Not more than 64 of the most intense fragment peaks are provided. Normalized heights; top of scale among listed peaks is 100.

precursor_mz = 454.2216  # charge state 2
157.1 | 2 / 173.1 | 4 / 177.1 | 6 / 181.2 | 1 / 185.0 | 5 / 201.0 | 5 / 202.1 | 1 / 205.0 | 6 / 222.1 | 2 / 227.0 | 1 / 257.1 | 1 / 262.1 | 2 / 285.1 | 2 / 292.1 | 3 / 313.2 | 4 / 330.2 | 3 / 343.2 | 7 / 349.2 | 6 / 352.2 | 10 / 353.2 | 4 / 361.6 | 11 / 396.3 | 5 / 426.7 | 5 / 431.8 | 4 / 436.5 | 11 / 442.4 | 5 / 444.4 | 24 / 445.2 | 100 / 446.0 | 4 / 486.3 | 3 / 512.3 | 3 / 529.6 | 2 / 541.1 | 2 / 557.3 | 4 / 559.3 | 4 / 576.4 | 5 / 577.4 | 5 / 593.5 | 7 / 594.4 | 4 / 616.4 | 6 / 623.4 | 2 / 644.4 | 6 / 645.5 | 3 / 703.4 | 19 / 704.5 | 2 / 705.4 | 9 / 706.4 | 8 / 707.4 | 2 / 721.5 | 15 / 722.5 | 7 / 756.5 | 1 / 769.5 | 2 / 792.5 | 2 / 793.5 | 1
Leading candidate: GFSGYNTR[Label:13C(6)] - confident
PTMs: a heavy SILAC label on R8 | Monoisotopic mass: 906.4291 Da | Source protein: Isoamyl acetate-hydrolyzing esterase 1 homolog (IAH1, Q2TAA2) | Residues: 53-60 | Taxon: Homo sapiens | Observed mass: 906.429 Da | Residues whose order the peaks leave open: G1-F2, N6-T7
Fragment annotation: 181.2 [y1]; 292.1 [b3]; 349.2 [b4]; 352.2 [y6++]; 396.3 [y3]; 445.2 [precursor-H2O++]; 512.3 [b5]; 559.3 [y4]; 616.4 [y5]; 703.4 [y6]; 704.5 [y6 M+1]

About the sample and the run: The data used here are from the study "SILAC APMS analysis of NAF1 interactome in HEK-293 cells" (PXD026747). Sampled organism(s): Homo sapiens. Recorded for this sample: strain: Flp-In T-REx 293; material: cells; time: 3 h induction. The digesting enzyme was trypsin. These spectra were measured on LTQ Orbitrap Elite. Expect fragment mass errors of up to 0.5 m/z.